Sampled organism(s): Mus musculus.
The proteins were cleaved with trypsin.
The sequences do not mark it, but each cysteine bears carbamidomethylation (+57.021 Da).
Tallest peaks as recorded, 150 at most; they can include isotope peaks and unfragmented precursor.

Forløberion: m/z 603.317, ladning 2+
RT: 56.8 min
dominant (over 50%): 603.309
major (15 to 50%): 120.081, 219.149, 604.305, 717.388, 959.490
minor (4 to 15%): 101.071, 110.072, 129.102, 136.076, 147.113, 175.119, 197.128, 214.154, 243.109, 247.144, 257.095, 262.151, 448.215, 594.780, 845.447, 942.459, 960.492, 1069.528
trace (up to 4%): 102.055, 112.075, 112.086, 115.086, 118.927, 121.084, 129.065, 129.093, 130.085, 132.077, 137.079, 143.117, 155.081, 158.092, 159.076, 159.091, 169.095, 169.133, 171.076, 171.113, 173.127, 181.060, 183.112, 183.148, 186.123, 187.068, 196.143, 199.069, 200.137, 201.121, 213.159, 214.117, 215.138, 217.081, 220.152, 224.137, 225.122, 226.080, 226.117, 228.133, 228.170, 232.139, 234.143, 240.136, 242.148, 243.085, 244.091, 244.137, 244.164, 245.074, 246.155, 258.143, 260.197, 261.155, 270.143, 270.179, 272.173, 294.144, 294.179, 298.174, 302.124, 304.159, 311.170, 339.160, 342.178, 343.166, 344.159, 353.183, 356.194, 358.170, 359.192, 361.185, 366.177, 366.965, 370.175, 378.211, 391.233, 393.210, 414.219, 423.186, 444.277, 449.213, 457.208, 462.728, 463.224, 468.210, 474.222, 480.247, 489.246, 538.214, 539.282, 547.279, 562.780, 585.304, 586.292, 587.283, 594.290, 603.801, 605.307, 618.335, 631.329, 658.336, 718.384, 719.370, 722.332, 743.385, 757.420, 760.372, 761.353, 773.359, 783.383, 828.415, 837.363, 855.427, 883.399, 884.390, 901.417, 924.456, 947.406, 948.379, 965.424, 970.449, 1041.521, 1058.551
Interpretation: FVNQLK[Formyl]GESR (90%)
Modified residues: formylation on K6
Chemical formula: C52H84N16O17
Theoretical neutral mass: 1204.6200 Da
Share of listed intensity explained: 42%
Backbone bonds with an ion: 7 of 9
Source protein: MICOS complex subunit Mic60 (Immt, Q8CAQ8)
Position in protein: 708-717
Protein's organism: Mus musculus
Order taken from the database: L5-K6, G7-E8
What each peak is:
120.081 immonium F
959.490 y8
219.149 a2
717.388 y6
448.215 y4
175.119 y1
845.447 y7
247.144 b2
262.151 y2
243.109 int(NQ)
214.154 int(QL-CO)
942.459 y8-NH3
101.071 immonium Q
960.492 y8 13C
828.415 y7-NH3
361.185 b3
585.304 b5-NH3
102.055 immonium E
586.292 y5-H2O
1058.551 y9
158.092 y1-NH3
356.194 int(NQL)
342.178 int(VNQ)
242.148 int(QL)
489.246 b4
414.219 y7-H2O^2+
587.283 y5-NH3
344.159 b3-NH3
217.081 int(ES)
199.069 int(ES-H2O)
214.117 int(VN)
121.084 immonium F 13C
480.247 y8^2+
244.137 y2-H2O
112.086 immonium R-NH3
270.179 int(LK[Formyl])
294.144 y5-NH3^2+
186.123 int(VN-CO)
220.152 a2 13C